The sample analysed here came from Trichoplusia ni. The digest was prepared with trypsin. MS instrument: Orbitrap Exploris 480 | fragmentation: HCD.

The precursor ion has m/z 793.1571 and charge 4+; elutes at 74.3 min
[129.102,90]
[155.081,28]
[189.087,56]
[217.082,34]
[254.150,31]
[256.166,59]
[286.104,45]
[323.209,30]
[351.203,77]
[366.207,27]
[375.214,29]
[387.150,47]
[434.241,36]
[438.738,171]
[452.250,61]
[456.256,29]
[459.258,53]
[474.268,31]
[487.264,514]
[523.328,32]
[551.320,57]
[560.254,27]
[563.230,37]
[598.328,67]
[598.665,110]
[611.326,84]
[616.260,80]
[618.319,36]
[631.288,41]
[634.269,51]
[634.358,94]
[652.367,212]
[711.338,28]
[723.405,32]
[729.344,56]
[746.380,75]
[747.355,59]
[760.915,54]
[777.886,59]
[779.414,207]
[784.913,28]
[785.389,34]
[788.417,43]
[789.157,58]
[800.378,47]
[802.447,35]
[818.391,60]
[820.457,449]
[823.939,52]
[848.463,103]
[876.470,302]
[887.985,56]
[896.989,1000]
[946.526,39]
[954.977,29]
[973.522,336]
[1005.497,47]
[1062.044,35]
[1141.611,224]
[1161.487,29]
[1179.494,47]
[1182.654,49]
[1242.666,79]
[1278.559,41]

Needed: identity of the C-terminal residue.
Lysine (K).

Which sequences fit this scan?
DTSTGTALAGSGC[+57.0215]VVPPGVTVTPAPPPAHQQAK 0.99

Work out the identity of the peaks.
y4 474.268, y5 611.326, y7 779.414, y8 876.470, y8^2 438.738, y9 973.522, y9^2 487.264, y11 1141.611, y12 1242.666, y17^2 848.463, y18^2 896.989, y18^3 598.328, y19^2 946.526, b2 217.082, b6 563.230, b7 634.269, b8 747.355, b9 818.391, b13 1179.494, b14 1278.559, y1-H2O 129.102, y4-H2O 456.256, y18-H2O^2 887.985, b3-H2O 286.104, b4-H2O 387.150, b7-H2O 616.260, b8-H2O 729.344, b9-H2O 800.378, b13-H2O 1161.487, a2 189.087, PG internal 155.081, PGV internal 254.150, ALA internal 256.166, VPPG internal 351.203, PPGVT internal 452.250, PPGVTV internal 551.320, y18^3+i 598.665

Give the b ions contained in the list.
b2, b6, b7, b8, b9, b13 and b14.

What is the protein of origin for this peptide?
Transcriptional repressor p66-alpha-like (LOC113506359, A0A7E5WXV9), residues 193 to 225.

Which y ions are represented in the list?
y4, y5, y7, y8, y9, y11, y12, y17, y18 and y19.